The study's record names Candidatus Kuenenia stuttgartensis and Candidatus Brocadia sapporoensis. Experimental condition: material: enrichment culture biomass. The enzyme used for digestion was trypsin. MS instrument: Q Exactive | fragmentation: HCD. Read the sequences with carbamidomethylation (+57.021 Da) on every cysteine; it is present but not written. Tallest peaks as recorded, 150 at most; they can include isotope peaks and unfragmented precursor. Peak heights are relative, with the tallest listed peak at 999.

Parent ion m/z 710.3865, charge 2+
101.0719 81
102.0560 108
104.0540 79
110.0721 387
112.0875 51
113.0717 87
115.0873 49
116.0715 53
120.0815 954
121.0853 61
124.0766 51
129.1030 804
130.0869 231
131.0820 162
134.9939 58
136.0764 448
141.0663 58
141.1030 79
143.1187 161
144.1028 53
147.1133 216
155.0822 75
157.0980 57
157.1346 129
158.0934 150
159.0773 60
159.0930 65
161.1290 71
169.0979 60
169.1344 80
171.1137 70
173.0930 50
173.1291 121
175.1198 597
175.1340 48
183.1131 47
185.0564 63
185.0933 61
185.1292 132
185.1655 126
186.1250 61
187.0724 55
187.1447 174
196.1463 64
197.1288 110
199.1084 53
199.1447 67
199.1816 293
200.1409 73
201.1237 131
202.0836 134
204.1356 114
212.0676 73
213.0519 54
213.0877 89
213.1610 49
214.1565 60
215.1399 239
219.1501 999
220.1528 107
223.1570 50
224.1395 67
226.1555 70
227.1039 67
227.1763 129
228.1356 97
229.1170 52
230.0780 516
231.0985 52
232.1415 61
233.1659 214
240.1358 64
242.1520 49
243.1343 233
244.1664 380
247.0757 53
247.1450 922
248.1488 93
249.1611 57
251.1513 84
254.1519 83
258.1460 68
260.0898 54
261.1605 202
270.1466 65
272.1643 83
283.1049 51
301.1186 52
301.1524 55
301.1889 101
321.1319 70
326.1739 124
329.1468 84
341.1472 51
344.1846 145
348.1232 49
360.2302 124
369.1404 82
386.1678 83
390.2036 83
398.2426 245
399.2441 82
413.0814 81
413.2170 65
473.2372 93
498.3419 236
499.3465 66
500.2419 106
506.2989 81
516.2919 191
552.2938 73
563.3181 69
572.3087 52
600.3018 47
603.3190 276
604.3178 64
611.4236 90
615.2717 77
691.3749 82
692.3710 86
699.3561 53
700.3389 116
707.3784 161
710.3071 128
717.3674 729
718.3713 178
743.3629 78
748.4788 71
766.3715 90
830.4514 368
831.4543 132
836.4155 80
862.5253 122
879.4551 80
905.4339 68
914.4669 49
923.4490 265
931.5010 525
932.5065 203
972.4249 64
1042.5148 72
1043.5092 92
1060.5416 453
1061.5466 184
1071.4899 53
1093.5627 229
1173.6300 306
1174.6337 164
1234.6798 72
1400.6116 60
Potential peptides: {"VFLETINSGGQVR": "99%"}
Modified residues: none; Molecular formula: C62H102N18O20; Cleavages seen: 8 of 12; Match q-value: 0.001; From protein: Aspartate--tRNA(Asp/Asn) ligase (aspS, Q1PXT3); Observed mass: 1418.758 Da; Order not shown by the fragments: V1-F2, G9-V12
Peak identities:
  219.1501 a2
  120.0815 imm. F
  247.1450 b2
  717.3674 y7
  175.1198 y1
  931.5010 y9
  1060.5416 y10
  830.4514 y8
  1173.6300 y11
  603.3190 y6
  932.5065 y9 isotope
  516.2919 y5
  1061.5466 y10 isotope
  718.3713 y7 isotope
  1174.6337 y11 isotope
  158.0934 y1-NH3
  344.1846 int. LET
  202.0836 int. SGG
  831.4543 y8 isotope
  360.2302 b3
  326.1739 int. LET-H2O
  700.3389 y7-NH3
  102.0560 imm. E
  220.1528 a2 isotope
  248.1488 b2 isotope
  1043.5092 y10-NH3
  390.2036 int. FLE
  101.0719 imm. Q
  604.3178 y6 isotope
  121.0853 imm. F isotope
  699.3561 y7-H2O
  572.3087 b5-H2O
  112.0875 imm. R-NH3
  914.4669 y9-NH3